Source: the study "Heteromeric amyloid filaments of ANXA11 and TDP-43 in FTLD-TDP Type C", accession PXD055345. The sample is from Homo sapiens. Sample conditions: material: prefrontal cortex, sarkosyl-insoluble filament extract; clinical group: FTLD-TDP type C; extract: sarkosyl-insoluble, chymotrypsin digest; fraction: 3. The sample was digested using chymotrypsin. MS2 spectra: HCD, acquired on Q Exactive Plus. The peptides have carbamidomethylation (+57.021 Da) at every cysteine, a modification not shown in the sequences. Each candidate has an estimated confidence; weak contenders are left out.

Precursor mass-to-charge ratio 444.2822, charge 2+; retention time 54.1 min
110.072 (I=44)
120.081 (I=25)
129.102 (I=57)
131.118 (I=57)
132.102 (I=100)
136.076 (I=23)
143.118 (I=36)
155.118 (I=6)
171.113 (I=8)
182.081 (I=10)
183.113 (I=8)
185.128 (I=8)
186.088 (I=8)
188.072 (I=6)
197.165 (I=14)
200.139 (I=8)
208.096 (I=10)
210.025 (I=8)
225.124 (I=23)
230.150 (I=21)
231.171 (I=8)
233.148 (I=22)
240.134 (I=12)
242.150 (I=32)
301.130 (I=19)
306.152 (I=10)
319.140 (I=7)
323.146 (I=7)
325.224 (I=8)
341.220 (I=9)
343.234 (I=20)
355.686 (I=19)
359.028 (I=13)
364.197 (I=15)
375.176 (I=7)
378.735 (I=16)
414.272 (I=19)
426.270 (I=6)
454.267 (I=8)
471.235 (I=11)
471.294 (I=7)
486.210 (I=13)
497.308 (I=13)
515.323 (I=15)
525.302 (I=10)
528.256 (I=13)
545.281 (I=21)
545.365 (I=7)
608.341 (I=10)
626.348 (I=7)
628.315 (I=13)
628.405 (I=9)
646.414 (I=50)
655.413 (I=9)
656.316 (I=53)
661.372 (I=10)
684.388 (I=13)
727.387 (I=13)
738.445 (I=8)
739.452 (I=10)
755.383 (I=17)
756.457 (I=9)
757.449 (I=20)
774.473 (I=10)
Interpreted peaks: 132.102 y1+; 233.148 y2+; 545.365 y5+; 646.414 y6+; 774.473 y7+; 242.150 b2+; 471.294 b4+; 655.413 b6+; 756.457 b7+; 378.735 b7++; 628.405 y6-H2O+; 757.449 y7-NH3+; 225.124 b2-NH3+; 454.267 b4-NH3+; 738.445 b7-H2O+; 325.224 internal-TKI-H2O; 343.234 internal-TKI; 414.272 internal-TKIA
Candidate: LQTKIATL
Chance of being right: 0.99
Modifications: none
Molecular formula: C40H74N10O12
Theoretical neutral mass: 886.5488 Da
Share of listed intensity explained: 34%
Neutral mass: 886.550 Da
Residues whose order the peaks leave open: I5-A6